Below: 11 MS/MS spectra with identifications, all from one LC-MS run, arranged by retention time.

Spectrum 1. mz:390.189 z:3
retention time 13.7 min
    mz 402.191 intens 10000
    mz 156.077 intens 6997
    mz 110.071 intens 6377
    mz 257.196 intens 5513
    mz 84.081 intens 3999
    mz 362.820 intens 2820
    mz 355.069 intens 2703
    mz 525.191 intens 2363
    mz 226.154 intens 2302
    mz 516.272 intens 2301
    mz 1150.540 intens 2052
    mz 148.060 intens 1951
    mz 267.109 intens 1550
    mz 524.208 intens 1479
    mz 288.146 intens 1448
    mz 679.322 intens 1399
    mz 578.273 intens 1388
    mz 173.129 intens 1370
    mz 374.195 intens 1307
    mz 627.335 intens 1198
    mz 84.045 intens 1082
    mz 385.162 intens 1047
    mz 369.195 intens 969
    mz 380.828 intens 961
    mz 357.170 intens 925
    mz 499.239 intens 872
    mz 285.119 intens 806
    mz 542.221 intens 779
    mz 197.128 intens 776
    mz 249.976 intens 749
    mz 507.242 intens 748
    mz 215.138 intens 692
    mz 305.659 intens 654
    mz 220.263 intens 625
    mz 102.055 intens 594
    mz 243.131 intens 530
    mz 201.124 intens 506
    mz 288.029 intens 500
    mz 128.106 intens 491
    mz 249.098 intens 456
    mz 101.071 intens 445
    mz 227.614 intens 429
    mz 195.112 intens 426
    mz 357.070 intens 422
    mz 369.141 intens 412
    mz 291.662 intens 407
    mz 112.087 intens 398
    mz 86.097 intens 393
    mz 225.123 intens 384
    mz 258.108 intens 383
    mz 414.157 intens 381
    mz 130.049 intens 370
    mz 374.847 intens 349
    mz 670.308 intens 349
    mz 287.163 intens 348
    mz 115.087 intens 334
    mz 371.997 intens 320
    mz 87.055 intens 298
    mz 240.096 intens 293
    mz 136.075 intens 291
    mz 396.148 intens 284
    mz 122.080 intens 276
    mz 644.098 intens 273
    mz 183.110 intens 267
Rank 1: RMNPKQEEH
Reliability: secure, 99%
Not ruled out: none
Measured neutral mass: 1167.545 Da | Order not shown by the fragments: R1-M2
Peak identities:
* 84.045 = E-H2O immonium
* 84.081 = K-NH3 immonium
* 87.055 = N immonium
* 101.071 = Q immonium
* 102.055 = E immonium
* 110.071 = H immonium
* 112.087 = R-NH3 immonium
* 156.077 = y_1
* 226.154 = PK internal
* 240.096 = QE-H2O internal
* 258.108 = QE internal
* 267.109 = y_2-H2O
* 285.119 = y_2
* 288.146 = b_2
* 305.659 = b_5-NH3++
* 369.195 = b_6-H2O++
* 374.195 = a_3
* 385.162 = b_3-NH3
* 396.148 = y_3-H2O
* 402.191 = b_3
* 414.157 = y_3
* 499.239 = b_4
* 507.242 = b_8++
* 524.208 = y_4-H2O
* 525.191 = y_4-NH3
* 542.221 = y_4
* 627.335 = b_5
* 670.308 = y_5

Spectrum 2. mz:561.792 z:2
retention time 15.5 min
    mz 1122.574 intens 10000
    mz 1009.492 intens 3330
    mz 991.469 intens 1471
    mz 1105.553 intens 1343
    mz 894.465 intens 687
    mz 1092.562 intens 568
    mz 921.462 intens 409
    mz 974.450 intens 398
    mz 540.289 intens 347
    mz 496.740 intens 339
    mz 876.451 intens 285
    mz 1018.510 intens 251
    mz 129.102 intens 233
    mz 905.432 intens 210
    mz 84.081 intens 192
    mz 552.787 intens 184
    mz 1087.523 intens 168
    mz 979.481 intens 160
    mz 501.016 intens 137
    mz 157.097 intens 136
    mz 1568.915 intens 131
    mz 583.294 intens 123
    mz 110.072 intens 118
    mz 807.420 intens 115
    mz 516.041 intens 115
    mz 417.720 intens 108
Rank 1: SPNQRHRDL
Reliability: probable, 90%
Not ruled out: none
Measured neutral mass: 1121.569 Da | Order not shown by the fragments: S1-R5, H6-R7
Peak identities:
* 110.072 = H immonium
* 157.097 = a_2
* 540.289 = y_4
* 552.787 = prec-H2O++
* 583.294 = b_5
* 807.420 = y_6-NH3
* 876.451 = b_7
* 921.462 = y_7-NH3
* 974.450 = b_8-NH3
* 991.469 = b_8
* 1018.510 = y_8-NH3
* 1122.574 = prec

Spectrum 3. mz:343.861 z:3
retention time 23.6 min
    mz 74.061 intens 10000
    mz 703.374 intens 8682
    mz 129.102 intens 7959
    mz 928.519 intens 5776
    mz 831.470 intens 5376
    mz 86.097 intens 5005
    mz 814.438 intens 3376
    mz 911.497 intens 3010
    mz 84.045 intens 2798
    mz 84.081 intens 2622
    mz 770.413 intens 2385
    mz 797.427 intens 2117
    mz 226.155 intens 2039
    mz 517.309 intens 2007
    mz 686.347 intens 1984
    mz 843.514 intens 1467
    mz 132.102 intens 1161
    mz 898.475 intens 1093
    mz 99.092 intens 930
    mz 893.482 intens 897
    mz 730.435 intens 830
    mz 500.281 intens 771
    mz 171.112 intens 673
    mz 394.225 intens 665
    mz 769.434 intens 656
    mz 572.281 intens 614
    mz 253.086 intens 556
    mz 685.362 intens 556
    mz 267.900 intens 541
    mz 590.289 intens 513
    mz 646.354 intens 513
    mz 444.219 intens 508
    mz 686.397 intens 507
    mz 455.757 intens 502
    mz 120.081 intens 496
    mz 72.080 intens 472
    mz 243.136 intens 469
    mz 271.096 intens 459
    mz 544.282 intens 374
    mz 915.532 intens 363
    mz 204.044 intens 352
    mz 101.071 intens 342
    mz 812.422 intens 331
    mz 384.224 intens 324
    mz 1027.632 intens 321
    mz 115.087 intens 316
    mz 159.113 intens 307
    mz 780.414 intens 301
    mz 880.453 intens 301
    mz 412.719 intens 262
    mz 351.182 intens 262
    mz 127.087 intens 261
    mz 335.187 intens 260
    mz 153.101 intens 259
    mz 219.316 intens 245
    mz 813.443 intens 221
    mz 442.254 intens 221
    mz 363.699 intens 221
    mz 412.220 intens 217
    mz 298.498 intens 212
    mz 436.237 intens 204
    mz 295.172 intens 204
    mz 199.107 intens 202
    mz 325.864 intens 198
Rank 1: TPKGETRQL
Reliability: secure, 99%
Not ruled out: none
Measured neutral mass: 1028.561 Da | Order not shown by the fragments: T6-R7
Peak identities:
* 74.061 = a_1
* 84.045 = E-H2O immonium
* 84.081 = K-NH3 immonium
* 86.097 = L/I immonium
* 101.071 = Q immonium
* 132.102 = y_1
* 171.112 = a_2
* 199.107 = b_2
* 226.155 = PK internal
* 243.136 = y_2-NH3
* 384.224 = b_4
* 412.220 = PKGE internal
* 444.219 = GETR internal
* 455.757 = y_8-H2O++
* 500.281 = y_4-NH3
* 517.309 = y_4
* 646.354 = y_5
* 685.362 = y_6-H2O
* 686.347 = y_6-NH3
* 703.374 = y_6
* 770.413 = b_7
* 814.438 = y_7-NH3
* 831.470 = y_7
* 880.453 = b_8-H2O
* 898.475 = b_8
* 911.497 = y_8-NH3
* 928.519 = y_8

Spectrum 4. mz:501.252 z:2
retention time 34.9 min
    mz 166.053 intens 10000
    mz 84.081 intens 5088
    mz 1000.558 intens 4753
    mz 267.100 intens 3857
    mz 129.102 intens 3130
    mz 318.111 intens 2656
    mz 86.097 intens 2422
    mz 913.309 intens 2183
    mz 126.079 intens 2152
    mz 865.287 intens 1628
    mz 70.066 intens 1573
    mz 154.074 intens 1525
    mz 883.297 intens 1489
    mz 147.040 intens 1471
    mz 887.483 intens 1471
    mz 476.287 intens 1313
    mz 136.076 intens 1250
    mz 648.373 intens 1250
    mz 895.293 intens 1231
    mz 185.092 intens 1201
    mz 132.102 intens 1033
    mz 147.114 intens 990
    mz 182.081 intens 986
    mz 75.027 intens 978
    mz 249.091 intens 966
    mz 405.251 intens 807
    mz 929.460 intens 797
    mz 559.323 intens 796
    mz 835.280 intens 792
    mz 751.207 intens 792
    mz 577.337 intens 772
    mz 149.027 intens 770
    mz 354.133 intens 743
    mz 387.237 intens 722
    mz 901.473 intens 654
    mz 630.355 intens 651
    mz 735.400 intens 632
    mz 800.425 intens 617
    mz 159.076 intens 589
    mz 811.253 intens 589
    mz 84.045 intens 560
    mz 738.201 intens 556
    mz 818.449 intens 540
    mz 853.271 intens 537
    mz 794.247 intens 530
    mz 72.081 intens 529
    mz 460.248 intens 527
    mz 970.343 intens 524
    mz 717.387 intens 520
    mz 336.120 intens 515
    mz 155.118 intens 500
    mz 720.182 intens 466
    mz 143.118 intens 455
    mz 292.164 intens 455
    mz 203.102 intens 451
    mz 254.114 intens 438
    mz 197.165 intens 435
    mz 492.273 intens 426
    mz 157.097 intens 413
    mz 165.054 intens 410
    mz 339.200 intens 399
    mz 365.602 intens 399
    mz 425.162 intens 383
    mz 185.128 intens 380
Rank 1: KYLATASTM[+15.9949]
Reliability: secure, 99%
Not ruled out: none
Measured neutral mass: 1000.489 Da | Order not shown by the fragments: K1-Y2
Peak identities:
* 84.081 = K-NH3 immonium
* 86.097 = L/I immonium
* 136.076 = Y immonium
* 166.053 = y_1
* 203.102 = y_2-CH4SO
* 249.091 = y_2-H2O
* 267.100 = y_2
* 292.164 = b_2
* 336.120 = y_3-H2O
* 354.133 = y_3
* 387.237 = b_3-H2O
* 405.251 = b_3
* 425.162 = y_4
* 476.287 = b_4
* 559.323 = b_5-H2O
* 577.337 = b_5
* 630.355 = b_6-H2O
* 648.373 = b_6
* 717.387 = b_7-H2O
* 735.400 = b_7
* 818.449 = b_8-H2O

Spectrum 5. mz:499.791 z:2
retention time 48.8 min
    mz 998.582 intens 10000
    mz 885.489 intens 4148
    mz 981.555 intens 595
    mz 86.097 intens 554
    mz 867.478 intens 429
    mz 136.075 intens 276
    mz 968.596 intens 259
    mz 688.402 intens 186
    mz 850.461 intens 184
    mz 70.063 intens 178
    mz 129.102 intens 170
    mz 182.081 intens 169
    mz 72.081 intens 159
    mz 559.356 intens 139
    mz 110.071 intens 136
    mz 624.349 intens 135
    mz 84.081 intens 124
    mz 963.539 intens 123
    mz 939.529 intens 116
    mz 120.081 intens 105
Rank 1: GPREALSRL
Reliability: probable, 90%
Not ruled out: none
Measured neutral mass: 997.567 Da | Order not shown by the fragments: G1-R3, A5-L6, S7-R8
Peak identities:
* 70.063 = P immonium
* 86.097 = L/I immonium
* 559.356 = y_5
* 624.349 = b_6
* 688.402 = y_6
* 850.461 = b_8-NH3
* 867.478 = b_8

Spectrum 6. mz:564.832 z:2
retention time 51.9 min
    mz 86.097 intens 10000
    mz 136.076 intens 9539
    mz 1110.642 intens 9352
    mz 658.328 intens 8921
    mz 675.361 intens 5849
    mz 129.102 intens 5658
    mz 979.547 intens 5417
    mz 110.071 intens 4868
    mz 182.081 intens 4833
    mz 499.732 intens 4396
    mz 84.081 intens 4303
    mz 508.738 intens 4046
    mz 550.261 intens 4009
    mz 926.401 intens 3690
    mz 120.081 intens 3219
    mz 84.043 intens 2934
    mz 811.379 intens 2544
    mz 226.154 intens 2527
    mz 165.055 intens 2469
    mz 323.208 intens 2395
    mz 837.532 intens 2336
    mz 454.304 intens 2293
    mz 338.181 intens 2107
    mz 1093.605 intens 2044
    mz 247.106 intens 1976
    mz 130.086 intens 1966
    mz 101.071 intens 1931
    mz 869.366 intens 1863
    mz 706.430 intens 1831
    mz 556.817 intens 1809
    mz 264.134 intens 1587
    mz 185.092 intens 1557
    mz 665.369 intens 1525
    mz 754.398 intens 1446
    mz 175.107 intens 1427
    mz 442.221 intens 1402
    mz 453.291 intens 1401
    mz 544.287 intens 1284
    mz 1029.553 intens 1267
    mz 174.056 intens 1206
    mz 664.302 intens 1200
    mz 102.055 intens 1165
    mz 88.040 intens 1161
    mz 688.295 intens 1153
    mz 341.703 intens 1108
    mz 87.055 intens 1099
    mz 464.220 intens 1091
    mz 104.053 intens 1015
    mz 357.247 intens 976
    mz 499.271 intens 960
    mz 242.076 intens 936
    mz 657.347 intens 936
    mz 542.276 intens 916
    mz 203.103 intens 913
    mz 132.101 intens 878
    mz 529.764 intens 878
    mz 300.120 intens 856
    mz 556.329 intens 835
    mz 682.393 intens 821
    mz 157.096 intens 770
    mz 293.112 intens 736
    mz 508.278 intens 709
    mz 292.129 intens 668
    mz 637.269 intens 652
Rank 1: QYLRNPPKL
Reliability: secure, 99%
Not ruled out: none
Measured neutral mass: 1127.649 Da | Order not shown by the fragments: Q1-Y2, L3-N5, P7-K8
Peak identities:
* 84.081 = K-NH3 immonium
* 86.097 = L/I immonium
* 87.055 = N immonium
* 101.071 = a_1
* 132.101 = y_1
* 136.076 = Y immonium
* 264.134 = a_2
* 292.129 = b_2
* 323.208 = PPK internal
* 338.181 = b_5++
* 357.247 = y_3
* 454.304 = y_4
* 544.287 = b_4-NH3
* 657.347 = b_5-H2O
* 658.328 = b_5-NH3
* 675.361 = b_5
* 754.398 = b_6-H2O
* 837.532 = y_7
* 979.547 = b_8-H2O

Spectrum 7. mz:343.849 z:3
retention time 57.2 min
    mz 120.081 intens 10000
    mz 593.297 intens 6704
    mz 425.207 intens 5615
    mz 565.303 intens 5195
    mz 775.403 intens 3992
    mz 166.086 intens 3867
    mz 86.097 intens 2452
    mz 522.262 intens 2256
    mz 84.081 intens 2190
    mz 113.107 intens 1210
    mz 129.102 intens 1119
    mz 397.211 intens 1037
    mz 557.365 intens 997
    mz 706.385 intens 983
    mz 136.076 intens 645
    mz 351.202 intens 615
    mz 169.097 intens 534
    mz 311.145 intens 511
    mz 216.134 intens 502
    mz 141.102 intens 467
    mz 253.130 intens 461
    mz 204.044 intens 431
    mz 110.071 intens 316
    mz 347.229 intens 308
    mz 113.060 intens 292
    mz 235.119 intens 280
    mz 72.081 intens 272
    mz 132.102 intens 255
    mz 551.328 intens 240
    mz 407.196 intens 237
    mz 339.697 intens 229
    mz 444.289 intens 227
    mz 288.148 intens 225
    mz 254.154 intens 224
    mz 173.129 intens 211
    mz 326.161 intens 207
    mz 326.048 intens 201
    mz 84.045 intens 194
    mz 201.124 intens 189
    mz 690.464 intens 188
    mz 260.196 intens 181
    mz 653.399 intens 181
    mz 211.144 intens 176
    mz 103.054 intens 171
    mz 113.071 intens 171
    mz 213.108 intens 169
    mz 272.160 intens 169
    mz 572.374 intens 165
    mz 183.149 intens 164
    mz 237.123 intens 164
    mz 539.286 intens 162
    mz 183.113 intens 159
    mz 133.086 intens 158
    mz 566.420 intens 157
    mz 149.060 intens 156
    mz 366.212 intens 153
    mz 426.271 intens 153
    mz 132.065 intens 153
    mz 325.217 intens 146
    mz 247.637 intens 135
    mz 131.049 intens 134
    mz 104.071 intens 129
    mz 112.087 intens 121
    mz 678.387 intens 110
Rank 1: RMHPALSAF
Reliability: secure, 99%
Not ruled out: none
Measured neutral mass: 1028.525 Da | Order not shown by the fragments: R1-M2
Peak identities:
* 86.097 = L/I immonium
* 110.071 = H immonium
* 112.087 = R-NH3 immonium
* 120.081 = F immonium
* 141.102 = PA-CO internal
* 166.086 = y_1
* 169.097 = PA internal
* 173.129 = LS-CO internal
* 183.113 = LS-H2O internal
* 201.124 = LS internal
* 213.108 = b_3++
* 235.119 = HP internal
* 237.123 = y_2
* 272.160 = ALS internal
* 288.148 = b_2
* 397.211 = b_7++
* 407.196 = b_3-H2O
* 425.207 = b_3
* 522.262 = b_4
* 565.303 = a_5
* 593.297 = b_5
* 678.387 = a_6
* 706.385 = b_6
* 775.403 = b_7-H2O

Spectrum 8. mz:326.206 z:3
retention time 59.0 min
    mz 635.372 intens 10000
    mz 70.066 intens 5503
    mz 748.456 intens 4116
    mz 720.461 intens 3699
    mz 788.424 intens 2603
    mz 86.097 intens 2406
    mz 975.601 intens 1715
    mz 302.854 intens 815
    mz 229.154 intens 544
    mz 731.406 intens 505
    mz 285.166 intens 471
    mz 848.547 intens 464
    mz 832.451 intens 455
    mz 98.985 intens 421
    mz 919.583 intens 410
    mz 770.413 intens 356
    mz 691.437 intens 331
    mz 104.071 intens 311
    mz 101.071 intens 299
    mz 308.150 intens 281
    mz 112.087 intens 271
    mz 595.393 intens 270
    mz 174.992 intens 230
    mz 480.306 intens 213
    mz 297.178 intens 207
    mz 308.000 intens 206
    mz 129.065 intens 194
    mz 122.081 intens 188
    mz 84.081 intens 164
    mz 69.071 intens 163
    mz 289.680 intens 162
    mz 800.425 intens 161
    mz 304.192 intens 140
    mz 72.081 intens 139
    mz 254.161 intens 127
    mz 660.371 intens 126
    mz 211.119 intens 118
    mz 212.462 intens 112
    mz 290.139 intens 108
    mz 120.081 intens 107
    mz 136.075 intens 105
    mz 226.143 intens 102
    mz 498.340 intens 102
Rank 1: GARPPRLPL
Reliability: secure, 99%
Not ruled out: none
Measured neutral mass: 975.596 Da | Order not shown by the fragments: P8-L9
Peak identities:
* 70.066 = P immonium
* 86.097 = L/I immonium
* 101.071 = a_2
* 112.087 = R-NH3 immonium
* 129.065 = b_2
* 229.154 = y_2
* 254.161 = RP internal
* 285.166 = b_3
* 498.340 = y_4
* 595.393 = y_5
* 635.372 = b_6
* 720.461 = a_7
* 748.456 = b_7
* 848.547 = y_7
* 919.583 = y_8

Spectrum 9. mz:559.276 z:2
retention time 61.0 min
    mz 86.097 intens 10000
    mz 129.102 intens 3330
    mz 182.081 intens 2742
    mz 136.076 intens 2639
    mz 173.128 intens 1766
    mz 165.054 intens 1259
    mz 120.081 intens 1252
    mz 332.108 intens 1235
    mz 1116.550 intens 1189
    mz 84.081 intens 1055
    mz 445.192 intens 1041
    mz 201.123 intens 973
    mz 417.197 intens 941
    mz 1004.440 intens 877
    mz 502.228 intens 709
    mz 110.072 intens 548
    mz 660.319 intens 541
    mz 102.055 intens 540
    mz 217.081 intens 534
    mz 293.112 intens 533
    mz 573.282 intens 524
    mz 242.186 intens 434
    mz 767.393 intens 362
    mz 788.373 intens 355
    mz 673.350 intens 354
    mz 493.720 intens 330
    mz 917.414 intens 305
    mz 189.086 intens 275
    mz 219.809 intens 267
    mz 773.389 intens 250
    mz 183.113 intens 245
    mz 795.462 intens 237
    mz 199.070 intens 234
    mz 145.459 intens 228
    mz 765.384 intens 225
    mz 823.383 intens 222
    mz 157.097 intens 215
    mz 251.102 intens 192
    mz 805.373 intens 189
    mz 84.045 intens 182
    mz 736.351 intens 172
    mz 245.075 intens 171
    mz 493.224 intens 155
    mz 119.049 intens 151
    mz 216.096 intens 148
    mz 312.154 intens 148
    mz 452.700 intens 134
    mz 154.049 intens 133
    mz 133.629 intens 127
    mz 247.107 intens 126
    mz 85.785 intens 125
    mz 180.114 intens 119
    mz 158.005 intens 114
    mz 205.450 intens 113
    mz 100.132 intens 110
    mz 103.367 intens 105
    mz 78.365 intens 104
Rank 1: ISEDIKSYY
Reliability: secure, 99%
Not ruled out: none
Measured neutral mass: 1116.537 Da | Order not shown by the fragments: I5-S7
Peak identities:
* 84.081 = K-NH3 immonium
* 86.097 = L/I immonium
* 102.055 = E immonium
* 136.076 = Y immonium
* 173.128 = a_2
* 182.081 = y_1
* 183.113 = b_2-H2O
* 189.086 = SE-CO internal
* 199.070 = SE-H2O internal
* 201.123 = b_2
* 217.081 = SE internal
* 242.186 = IK internal
* 245.075 = ED internal
* 251.102 = SY internal
* 312.154 = b_3-H2O
* 332.108 = SED internal
* 417.197 = a_4
* 445.192 = b_4
* 493.720 = y_8-H2O++
* 673.350 = y_5
* 773.389 = b_7
* 788.373 = y_6
* 917.414 = y_7
* 1004.440 = y_8

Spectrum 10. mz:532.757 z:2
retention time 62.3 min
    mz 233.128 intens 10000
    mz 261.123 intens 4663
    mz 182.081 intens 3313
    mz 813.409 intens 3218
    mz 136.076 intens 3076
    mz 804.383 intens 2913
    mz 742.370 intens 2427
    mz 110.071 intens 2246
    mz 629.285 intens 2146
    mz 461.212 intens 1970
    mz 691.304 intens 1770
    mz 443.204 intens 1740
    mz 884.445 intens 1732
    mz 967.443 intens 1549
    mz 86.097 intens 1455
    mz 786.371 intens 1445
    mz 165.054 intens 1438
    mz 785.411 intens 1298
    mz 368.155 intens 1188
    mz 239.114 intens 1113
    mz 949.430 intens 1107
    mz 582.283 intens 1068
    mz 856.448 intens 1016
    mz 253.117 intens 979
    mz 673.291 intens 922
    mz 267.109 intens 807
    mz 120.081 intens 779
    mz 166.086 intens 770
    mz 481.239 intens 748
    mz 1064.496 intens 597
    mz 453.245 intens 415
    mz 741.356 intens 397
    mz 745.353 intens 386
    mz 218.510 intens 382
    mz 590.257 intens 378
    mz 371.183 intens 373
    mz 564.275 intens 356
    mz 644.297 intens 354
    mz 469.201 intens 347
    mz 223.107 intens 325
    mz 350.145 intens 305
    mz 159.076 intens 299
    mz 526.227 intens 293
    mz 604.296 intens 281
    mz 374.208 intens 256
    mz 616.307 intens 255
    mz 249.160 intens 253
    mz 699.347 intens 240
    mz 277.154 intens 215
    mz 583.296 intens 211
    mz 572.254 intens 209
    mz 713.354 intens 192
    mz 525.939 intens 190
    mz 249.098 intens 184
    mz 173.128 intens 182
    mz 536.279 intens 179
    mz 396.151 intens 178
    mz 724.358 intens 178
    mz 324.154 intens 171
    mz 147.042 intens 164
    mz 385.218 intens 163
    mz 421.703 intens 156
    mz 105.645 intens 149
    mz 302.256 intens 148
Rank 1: PYITEHTGF
Reliability: secure, 99%
Not ruled out: none
Measured neutral mass: 1063.499 Da | Order not shown by the fragments: none
Peak identities:
* 86.097 = L/I immonium
* 110.071 = H immonium
* 120.081 = F immonium
* 136.076 = Y immonium
* 159.076 = TG internal
* 166.086 = y_1
* 223.107 = y_2
* 233.128 = a_2
* 239.114 = HT internal
* 249.098 = EH-H2O internal
* 249.160 = YI-CO internal
* 261.123 = b_2
* 267.109 = EH internal
* 277.154 = YI internal
* 324.154 = y_3
* 350.145 = TEH-H2O internal
* 368.155 = TEH internal
* 371.183 = b_6++
* 374.208 = b_3
* 421.703 = b_7++
* 443.204 = y_4-H2O
* 461.212 = y_4
* 469.201 = TEHT internal
* 481.239 = ITEH internal
* 590.257 = y_5
* 604.296 = b_5
* 673.291 = y_6-H2O
* 691.304 = y_6
* 741.356 = b_6
* 786.371 = y_7-H2O
* 804.383 = y_7
* 949.430 = y_8-H2O
* 967.443 = y_8
* 1064.496 = prec

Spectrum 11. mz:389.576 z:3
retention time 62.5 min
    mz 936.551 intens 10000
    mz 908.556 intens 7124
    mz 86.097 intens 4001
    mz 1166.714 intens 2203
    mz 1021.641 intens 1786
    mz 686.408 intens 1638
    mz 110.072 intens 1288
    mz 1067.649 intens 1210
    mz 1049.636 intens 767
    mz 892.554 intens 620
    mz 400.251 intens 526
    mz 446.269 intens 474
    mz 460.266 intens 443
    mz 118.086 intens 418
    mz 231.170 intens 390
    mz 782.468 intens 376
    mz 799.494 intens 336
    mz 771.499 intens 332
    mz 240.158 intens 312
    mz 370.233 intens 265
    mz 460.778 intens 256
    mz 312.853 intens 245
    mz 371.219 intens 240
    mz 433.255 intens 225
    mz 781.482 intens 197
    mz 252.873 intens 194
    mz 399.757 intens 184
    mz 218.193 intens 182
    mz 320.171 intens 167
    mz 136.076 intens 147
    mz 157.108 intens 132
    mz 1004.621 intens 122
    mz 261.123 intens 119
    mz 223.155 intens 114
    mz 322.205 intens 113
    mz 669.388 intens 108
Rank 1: RYLPRLHLV
Reliability: secure, 99%
Not ruled out: none
Measured neutral mass: 1165.706 Da | Order not shown by the fragments: R1-Y2, P4-R5
Peak identities:
* 86.097 = L/I immonium
* 110.072 = H immonium
* 118.086 = y_1
* 136.076 = Y immonium
* 231.170 = y_2
* 320.171 = b_2
* 400.251 = b_6++
* 433.255 = b_3
* 460.266 = b_7-NH3++
* 669.388 = b_5-NH3
* 686.408 = b_5
* 771.499 = a_6
* 781.482 = b_6-H2O
* 782.468 = b_6-NH3
* 799.494 = b_6
* 908.556 = a_7
* 936.551 = b_7
* 1021.641 = a_8
* 1049.636 = b_8
* 1166.714 = prec

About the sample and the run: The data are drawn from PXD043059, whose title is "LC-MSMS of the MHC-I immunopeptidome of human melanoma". Origin (species): Homo sapiens. Experimental condition: extract: MHC class I immunoprecipitated peptides. Protease digestion: not performed. The spectra were recorded on orbitrap.